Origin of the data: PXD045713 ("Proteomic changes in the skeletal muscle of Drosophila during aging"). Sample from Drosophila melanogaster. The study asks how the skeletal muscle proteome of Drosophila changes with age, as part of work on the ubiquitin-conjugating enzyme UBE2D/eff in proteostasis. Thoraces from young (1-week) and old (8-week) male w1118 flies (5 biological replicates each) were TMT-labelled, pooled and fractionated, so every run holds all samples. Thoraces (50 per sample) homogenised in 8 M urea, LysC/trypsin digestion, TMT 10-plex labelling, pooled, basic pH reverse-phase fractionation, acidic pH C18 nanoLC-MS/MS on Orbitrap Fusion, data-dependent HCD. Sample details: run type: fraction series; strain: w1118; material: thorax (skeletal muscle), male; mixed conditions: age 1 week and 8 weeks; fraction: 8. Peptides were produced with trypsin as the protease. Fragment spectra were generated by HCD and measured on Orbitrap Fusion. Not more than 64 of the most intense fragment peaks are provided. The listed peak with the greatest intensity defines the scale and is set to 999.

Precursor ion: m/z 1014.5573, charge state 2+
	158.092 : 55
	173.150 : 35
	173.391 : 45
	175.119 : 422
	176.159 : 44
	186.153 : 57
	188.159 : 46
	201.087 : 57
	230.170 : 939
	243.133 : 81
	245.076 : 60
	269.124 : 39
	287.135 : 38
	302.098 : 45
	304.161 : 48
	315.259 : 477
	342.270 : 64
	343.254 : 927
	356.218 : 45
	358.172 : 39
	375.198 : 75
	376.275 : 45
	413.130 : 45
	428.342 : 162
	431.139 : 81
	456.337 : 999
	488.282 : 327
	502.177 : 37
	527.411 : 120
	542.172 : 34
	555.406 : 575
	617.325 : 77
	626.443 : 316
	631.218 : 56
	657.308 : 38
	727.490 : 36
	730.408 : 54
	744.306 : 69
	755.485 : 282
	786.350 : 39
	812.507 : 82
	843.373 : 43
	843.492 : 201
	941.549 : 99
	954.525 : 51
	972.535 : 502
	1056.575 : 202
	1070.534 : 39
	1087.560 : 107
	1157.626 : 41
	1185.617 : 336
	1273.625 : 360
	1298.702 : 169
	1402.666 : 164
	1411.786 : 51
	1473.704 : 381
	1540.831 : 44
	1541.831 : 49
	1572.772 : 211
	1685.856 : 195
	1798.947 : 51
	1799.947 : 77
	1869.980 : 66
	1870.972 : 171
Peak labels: [(175.119, "y1"), (304.161, "y2"), (375.198, "y3"), (488.282, "y4"), (617.325, "y5"), (730.408, "y6"), (843.492, "y7"), (972.535, "y8"), (1087.560, "y9"), (1273.625, "y11"), (1402.666, "y12"), (1473.704, "y13"), (1572.772, "y14"), (1685.856, "y15"), (343.254, "b1"), (456.337, "b2"), (555.406, "b3"), (626.443, "b4"), (755.485, "b5"), (812.507, "b6"), (941.549, "b7"), (1056.575, "b8"), (1185.617, "b9"), (1298.702, "b10"), (1411.786, "b11"), (1540.831, "b12"), (158.092, "y1-17"), (287.135, "y2-17"), (358.172, "y3-17"), (954.525, "y8-18"), (1070.534, "y9-17"), (315.259, "a1"), (428.342, "a2"), (527.411, "a3"), (727.490, "a5"), (1157.626, "a9"), (201.087, "int AE"), (243.133, "int EL"), (245.076, "int ED"), (302.098, "int GED"), (356.218, "int ELI"), (431.139, "int EGED"), (230.170, "tag ion"), (1541.831, "b12 13C")]
Candidates, best first:
* [TMT6plex]-LLVAEGEDELIELAER (0.99)
Formula: C86[13C]4H151N20[15N]O31
Calculated monoisotopic mass: 2027.0989 Da
Backbone bonds with an ion: 15 of 15
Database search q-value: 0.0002
Protein match: Multiple inositol polyphosphate phosphatase 1 (Mipp2, O96420)
Protein positions: 128-143
Taxon: Drosophila melanogaster
Measured neutral mass: 2027.100 Da
Stretches of unproven order: none